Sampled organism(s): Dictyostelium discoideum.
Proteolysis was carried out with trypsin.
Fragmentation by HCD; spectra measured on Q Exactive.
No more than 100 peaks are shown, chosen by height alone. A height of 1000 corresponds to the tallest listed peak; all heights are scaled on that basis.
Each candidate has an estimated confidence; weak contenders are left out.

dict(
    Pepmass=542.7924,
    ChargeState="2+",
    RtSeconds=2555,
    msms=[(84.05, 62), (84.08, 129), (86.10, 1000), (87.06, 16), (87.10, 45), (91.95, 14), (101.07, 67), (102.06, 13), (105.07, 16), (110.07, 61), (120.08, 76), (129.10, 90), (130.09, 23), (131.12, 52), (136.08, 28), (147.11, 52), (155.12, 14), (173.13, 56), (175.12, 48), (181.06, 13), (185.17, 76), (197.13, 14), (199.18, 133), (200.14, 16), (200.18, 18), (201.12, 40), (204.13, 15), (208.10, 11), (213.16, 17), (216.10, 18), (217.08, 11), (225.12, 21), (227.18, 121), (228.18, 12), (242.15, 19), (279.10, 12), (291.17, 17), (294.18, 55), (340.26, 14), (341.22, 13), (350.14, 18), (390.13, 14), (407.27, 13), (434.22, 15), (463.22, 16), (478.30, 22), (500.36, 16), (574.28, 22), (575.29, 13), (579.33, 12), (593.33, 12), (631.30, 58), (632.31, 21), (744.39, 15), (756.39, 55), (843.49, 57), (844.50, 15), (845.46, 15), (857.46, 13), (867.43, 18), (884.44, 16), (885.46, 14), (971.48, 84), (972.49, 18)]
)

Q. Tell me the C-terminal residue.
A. Lysine [K].

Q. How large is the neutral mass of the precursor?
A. Evaluating 2 × (m/z − 1.00728) gives 1083.570 Da.

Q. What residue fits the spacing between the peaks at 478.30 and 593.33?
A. A difference of 115.03 is observed; it matches aspartate (D), residue mass 115.03.

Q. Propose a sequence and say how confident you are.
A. ISQYDALFK [very high]

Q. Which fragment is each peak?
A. 147.11 [y1 +K], 294.18 [y2 +F], 407.27 [y3 +L], 478.30 [y4 +A], 593.33 [y5 +D], 756.39 [y6 +Y], 971.48 [y8 +SQ], 201.12 [b2 +IS], 129.10 [y1-H2O], 130.09 [y1-NH3], 867.43 [y7-NH3], 173.13 [a2], 216.10 [internal SQ], 279.10 [internal YD], 350.14 [internal YDA], 463.22 [internal YDAL], 84.05 [imm Q-NH3], 84.08 [imm K-NH3], 86.10 [imm L/I], 101.07 [imm Q], 120.08 [imm F], 136.08 [imm Y], 87.10 [imm L/I 13C], 972.49 [y8 13C]

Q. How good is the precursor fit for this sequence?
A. The deviation from the calculated m/z of 542.7873 is +9.4 ppm.

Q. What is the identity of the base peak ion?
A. The ion observed at m/z 86.10 is imm L/I. It represents the immonium ion of leucine or isoleucine.

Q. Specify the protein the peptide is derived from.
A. Uncharacterized protein (DDB_G0270116, Q55CC8), residues 69 to 77.

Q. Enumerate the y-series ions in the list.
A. y1, y2, y3, y4, y5, y6 and y8.